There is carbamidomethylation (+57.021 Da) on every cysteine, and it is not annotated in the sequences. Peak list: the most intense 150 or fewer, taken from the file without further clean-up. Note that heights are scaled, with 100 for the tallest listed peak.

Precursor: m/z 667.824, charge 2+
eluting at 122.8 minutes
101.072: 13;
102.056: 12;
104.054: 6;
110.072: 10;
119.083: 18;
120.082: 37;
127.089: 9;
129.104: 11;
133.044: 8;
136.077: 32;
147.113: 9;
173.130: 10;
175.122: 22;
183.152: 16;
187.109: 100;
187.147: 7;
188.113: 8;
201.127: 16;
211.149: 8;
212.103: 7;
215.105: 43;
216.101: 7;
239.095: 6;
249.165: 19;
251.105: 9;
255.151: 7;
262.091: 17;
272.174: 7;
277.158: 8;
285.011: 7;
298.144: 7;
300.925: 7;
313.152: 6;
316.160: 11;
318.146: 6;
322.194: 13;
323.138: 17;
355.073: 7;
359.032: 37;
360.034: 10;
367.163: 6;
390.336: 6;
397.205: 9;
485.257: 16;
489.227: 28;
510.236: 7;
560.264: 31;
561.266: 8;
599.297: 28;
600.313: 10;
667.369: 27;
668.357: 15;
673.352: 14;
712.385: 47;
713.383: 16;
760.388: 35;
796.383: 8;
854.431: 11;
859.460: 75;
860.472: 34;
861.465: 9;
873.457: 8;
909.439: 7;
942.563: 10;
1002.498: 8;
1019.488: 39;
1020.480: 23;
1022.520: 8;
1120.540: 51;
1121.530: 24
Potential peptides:
- DVTCFLNYFR, high, 99%
PTMs: only the fixed ones
Share of listed intensity explained: 48%
Cleavages seen: 8 of 9
Organism: Homo sapiens
Termini: one end was not made by the enzyme
Order taken from the database: D1-V2
Annotated peaks: y1 175.122 | y2 322.194 | y3 485.257 | y4 599.297 | y5 712.385 | y6 859.460 | y7 1019.488 | y8 1120.540 | b2 215.105 | b3 316.160 | b3-H2O 298.144 | a2 187.109 | int VT-CO 173.130 | int VT 201.127 | int TC 262.091 | imm. F 120.082 | imm. C(cam) 133.044 | imm. Y 136.077 | a2 isotope 188.113 | y5 isotope 713.383

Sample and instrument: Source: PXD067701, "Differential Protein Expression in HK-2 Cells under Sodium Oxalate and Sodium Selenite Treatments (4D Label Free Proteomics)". The analysed material came from Homo sapiens. The sample: strain: HK-2; material: cells; treatment: sodium oxalate. The digesting enzyme was trypsin. The instrument in this experiment was Q Exactive; ions were fragmented by HCD.